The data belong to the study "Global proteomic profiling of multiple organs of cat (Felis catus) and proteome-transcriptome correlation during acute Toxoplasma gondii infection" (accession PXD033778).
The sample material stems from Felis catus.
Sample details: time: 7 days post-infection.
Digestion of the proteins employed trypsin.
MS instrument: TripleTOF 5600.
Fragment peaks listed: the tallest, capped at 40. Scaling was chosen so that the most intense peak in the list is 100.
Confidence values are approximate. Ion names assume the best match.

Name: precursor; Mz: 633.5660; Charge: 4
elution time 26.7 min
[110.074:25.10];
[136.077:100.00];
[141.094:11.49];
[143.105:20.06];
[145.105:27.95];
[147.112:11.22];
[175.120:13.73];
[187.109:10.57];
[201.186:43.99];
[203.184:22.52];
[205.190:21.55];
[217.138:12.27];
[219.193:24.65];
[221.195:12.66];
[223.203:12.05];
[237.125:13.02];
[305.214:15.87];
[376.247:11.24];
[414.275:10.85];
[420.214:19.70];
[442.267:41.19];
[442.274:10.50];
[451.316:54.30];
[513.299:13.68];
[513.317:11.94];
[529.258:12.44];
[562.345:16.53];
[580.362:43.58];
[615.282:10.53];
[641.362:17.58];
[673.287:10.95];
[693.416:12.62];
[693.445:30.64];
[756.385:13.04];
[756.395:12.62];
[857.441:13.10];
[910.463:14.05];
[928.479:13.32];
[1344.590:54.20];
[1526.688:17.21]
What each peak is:
mz,ion
451.316,y1 +K[+304.2054]
580.362,y2 +E
693.445,y3 +L
442.274,b1 +[+304.2054]-H
513.317,b2 +A
641.362,b3 +Q
756.395,b4 +D
857.441,b5 +T
928.479,b6 +A
529.258,b7^2+ +E
615.282,b9^2+ +GD
1344.590,b10 +D
562.345,y2-H2O
420.214,b5-H2O^2+
910.463,b6-H2O
1526.688,b12-H2O
414.275,a1
110.074,imm H
136.077,imm Y
305.214,whole tag
First choice: [+304.2054]-HAQDTAEGDDVTYMLEK[+304.2054]
Probability: 0.99
Modifications: an iTRAQ 8-plex tag on the N-terminus and an iTRAQ 8-plex tag on K17 | Theoretical neutral mass: 2530.2471 Da | Bonds covered: 12 of 16 | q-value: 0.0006 | Protein's organism: Felis catus